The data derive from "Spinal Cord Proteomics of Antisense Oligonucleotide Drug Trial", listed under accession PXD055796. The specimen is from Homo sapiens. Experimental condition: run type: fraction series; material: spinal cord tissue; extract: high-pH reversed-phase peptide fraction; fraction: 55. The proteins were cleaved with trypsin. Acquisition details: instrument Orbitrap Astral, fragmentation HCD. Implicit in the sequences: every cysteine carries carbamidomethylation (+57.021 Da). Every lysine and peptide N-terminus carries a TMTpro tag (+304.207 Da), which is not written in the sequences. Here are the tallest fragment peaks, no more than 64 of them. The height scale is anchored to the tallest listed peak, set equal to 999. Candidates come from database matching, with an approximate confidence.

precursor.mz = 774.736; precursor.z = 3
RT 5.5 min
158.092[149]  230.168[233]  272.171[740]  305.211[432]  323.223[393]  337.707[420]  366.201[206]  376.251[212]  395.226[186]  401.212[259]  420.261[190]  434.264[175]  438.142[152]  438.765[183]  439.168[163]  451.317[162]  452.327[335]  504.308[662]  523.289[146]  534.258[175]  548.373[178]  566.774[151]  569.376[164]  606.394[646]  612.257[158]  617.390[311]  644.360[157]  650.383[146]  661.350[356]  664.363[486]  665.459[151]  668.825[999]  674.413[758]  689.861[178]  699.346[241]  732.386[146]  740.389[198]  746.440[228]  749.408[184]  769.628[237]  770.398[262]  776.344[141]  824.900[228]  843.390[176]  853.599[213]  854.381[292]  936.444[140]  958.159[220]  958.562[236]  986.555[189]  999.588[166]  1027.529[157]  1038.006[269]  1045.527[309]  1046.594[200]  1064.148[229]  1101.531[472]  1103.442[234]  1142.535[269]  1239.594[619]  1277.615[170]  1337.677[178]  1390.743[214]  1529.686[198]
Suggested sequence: AQLGPSQPPDLAQAQDEPR
Probability: 0.99
Monoisotopic mass: 2321.1936 Da
Bond coverage: 10 of 18
Protein: Transcriptional activator protein Pur-alpha (PURA, Q00577)
Residues: 122-140
Species: Homo sapiens
Cleavage: one end was not made by the enzyme
Stretches of unproven order: P5-Q7, D10-A12, Q13-D16, P18-R19
Fragment ions: y1-NH3 (158.092); y2 (272.171); whole tag (305.211); b1 (376.251); y3 (401.212); b2 (504.308); b3 (617.390); y12++ (668.825); b4 (674.413); y15++ (824.900); y7 (843.390); a7 (958.562); b7 (986.555); y10 (1142.535); y11 (1239.594); b11-H2O (1390.743)